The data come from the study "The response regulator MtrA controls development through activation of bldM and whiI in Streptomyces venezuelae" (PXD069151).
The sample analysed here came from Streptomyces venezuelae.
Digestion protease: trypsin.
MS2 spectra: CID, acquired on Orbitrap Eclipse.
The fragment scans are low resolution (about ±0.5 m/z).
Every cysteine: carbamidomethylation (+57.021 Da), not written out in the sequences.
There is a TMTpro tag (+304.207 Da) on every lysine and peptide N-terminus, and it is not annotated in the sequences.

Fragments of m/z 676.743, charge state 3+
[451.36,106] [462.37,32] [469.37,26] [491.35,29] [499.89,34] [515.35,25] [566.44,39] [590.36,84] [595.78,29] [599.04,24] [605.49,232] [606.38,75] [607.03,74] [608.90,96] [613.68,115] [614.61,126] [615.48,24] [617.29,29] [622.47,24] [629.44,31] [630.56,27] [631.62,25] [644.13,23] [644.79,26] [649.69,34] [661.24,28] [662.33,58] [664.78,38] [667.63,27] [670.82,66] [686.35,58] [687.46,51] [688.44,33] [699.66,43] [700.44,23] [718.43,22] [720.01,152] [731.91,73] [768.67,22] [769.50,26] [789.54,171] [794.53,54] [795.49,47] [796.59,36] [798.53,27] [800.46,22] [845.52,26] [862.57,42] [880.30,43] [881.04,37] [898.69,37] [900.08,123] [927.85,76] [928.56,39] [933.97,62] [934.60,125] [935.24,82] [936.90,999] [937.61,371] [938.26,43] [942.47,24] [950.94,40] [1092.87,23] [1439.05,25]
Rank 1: GEVPETLKDK
Confidence: 99%
Monoisotopic mass: 2027.2084 Da; Explained intensity: 15%; Measured neutral mass: 2027.207 Da; Residues whose order the peaks leave open: G1-E2, P4-E5, T6-K8
Peak annotations: 451.36 = y1, 566.44 = y2, 607.03 = y5 2+, 1439.05 = y7, 720.01 = y7 2+, 769.50 = y8 2+, 491.35 = b2, 590.36 = b3, 789.54 = b9 2+